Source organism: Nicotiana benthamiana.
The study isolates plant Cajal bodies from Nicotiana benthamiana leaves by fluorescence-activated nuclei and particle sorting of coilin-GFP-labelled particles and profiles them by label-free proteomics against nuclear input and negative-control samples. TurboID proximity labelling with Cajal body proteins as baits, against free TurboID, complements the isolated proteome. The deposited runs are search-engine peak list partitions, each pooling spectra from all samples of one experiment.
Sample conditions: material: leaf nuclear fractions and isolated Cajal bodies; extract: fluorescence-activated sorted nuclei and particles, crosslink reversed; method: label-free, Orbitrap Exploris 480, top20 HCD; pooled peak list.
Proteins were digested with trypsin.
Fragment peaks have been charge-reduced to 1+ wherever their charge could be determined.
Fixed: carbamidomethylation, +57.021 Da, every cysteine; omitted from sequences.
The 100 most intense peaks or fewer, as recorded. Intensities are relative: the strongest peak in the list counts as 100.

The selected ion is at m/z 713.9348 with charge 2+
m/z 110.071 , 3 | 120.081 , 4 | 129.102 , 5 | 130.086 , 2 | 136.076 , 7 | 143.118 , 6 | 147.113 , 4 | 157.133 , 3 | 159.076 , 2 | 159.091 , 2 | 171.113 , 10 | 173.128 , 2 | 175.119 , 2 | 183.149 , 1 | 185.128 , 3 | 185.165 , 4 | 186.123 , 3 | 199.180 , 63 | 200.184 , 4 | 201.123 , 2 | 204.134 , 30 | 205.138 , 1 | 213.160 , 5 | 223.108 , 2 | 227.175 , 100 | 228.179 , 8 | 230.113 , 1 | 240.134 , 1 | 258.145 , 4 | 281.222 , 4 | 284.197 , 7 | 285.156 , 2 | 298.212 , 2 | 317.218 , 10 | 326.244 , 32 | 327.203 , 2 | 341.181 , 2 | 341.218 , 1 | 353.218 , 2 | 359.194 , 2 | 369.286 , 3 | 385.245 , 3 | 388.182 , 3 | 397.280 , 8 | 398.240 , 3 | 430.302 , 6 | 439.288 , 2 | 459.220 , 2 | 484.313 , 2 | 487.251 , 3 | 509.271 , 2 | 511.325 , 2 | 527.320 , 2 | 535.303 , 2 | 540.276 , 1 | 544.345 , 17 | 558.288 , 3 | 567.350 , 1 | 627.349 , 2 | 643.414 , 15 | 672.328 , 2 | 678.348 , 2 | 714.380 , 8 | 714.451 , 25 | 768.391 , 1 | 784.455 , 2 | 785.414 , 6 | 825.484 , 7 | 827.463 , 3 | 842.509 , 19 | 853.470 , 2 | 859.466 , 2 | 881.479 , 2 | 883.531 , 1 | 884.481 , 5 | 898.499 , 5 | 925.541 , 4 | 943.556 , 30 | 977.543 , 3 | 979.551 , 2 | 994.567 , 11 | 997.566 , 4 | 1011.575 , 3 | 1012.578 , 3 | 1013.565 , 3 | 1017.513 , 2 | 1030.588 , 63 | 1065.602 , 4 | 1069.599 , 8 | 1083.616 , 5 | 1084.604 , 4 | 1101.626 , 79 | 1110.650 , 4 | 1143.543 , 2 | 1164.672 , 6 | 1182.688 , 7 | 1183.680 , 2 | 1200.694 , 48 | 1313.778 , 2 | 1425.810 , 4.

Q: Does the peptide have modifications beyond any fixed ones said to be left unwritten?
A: Modifications to report: none.

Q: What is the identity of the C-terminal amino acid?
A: K, lysine.

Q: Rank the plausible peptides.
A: {"LLVASTQAVNLIGK": "99%"}

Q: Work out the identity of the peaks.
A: 227.175 -> b2, 1101.626 -> y11, 199.180 -> a2, 1030.588 -> y10, 1200.694 -> y12, 326.244 -> b3, 943.556 -> y9, 204.134 -> y2, 842.509 -> y8, 544.345 -> y5, 643.414 -> y6, 317.218 -> y3, 171.113 -> int(VA), 397.280 -> b4, 228.179 -> b2 13C, 825.484 -> y8-NH3, 284.197 -> int(LVA), 1182.688 -> y12-H2O, 143.118 -> int(VA-CO), 430.302 -> y4, 129.102 -> y1-H2O, 1083.616 -> y11-H2O, 213.160 -> int(LV), 200.184 -> a2 13C, 1084.604 -> y11-NH3, 1110.650 -> b11, 185.165 -> int(LV-CO), 997.566 -> b10, 147.113 -> y1, 258.145 -> int(VAS), 925.541 -> y9-H2O, 1013.565 -> y10-NH3, 398.240 -> int(AVNL), 369.286 -> a4, 1012.578 -> y10-H2O, 388.182 -> int(ASTQ), 186.123 -> y2-H2O, 784.455 -> b8, 130.086 -> y1-NH3, 979.551 -> b10-H2O, 285.156 -> int(AVN), 159.076 -> int(AS), 1313.778 -> y13, 484.313 -> b5, 327.203 -> int(VNL), 359.194 -> int(VAST), 527.320 -> y5-NH3, 230.113 -> int(TQ), 567.350 -> b6-H2O, 240.134 -> int(VAS-H2O), 883.531 -> b9, 341.218 -> int(NLI), 205.138 -> y2 13C

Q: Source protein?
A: Poly(RC)-binding protein 3-like (LOC104236050, A0A1U7X7X6, Nicotiana sylvestris), residues 167 to 180; number of other genes with the same peptide: 2.

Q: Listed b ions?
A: b2, b3, b4, b5, b8, b9, b10 and b11.

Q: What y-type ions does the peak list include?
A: y1, y2, y3, y4, y5, y6, y8, y9, y10, y11, y12 and y13.

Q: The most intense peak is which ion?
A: The m/z 227.175 peak is b2, meaning the first 2 residues (LL), charge 1+.